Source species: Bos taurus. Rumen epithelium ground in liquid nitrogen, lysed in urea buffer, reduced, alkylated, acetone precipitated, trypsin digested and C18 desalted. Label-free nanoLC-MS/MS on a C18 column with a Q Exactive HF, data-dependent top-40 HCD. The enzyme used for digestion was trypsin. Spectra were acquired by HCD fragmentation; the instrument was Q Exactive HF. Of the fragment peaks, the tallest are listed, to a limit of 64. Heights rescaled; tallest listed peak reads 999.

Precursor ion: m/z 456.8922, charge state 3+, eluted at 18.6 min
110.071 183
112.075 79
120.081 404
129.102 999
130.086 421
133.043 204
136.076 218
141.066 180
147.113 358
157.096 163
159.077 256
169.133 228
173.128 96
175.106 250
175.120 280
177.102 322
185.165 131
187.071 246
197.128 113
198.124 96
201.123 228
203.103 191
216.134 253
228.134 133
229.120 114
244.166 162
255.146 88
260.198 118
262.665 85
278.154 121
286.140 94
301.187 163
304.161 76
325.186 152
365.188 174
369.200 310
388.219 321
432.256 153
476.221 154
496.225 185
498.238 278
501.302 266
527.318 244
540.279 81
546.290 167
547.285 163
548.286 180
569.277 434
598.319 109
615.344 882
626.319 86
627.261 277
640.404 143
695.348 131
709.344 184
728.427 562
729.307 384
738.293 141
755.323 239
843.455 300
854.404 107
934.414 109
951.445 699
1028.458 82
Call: TTSKPVQMMSMK
Reliability: 0.99
Calculated mass: 1367.6611 Da
Explained intensity: 32%
Bonds covered: 10 of 11
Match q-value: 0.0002
Protein match: Serpin B10 (SERPINB10, A5PJK0)
Residues: 212-223
Organism: Bos taurus
Marked peaks:
* 129.102 = y1-H2O
* 130.086 = y1-NH3
* 147.113 = y1
* 175.106 = a2
* 203.103 = b2
* 278.154 = y2
* 325.186 = int. PVQ
* 365.188 = y3
* 476.221 = y8++
* 496.225 = y4
* 540.279 = y9++
* 627.261 = y5
* 738.293 = y6-NH3
* 755.323 = y6
* 854.404 = y7
* 934.414 = y8-NH3
* 951.445 = y8
Likely also present: ADINISGPK (2+, m/z 457.75): b2 187.071, y2 244.166, y3 301.187, y4 388.219, y5 501.302, y6 615.344, y7 728.427, y8 843.455